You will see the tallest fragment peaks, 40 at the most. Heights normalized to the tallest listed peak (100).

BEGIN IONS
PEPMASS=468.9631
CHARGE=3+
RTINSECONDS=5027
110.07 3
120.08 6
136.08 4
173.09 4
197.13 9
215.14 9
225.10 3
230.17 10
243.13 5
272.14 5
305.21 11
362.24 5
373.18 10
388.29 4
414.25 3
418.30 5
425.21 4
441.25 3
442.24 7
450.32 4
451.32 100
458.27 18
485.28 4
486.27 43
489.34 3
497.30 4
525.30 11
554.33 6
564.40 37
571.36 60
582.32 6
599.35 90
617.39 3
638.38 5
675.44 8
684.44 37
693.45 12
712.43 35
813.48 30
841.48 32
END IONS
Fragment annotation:
int LE-28	215.14
int LE	243.13
whole tag	305.21
y(1)	451.32
a(4)	458.27
b(4)	486.27
y(2)	564.40
a(5)	571.36
b(5)-17	582.32
b(5)	599.35
y(3)-18	675.44
a(6)	684.44
y(3)	693.45
b(6)	712.43
a(7)	813.48
b(7)	841.48
Plausible peptides:
1. SRLELLELK(+304.21), 0.98
Monoisotopic mass: 1403.8673 Da
Backbone bonds with an ion: 5 of 8
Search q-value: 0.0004
Source protein: SH3 domain-containing protein 21 (Sh3d21, Q7TSG5)
Residues: 497-505
Taxon: Mus musculus

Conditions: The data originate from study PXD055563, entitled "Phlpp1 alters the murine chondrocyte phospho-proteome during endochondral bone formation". Species of origin: Mus musculus. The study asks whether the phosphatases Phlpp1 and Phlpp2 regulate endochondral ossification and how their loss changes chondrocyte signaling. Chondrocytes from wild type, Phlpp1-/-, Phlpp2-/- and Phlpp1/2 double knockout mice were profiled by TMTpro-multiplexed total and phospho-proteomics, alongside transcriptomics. The sample: material: chondrocytes; extract: total protein (unenriched); fraction: 09. Cleavage enzyme: trypsin. The mass spectrometer was Orbitrap Fusion Lumos.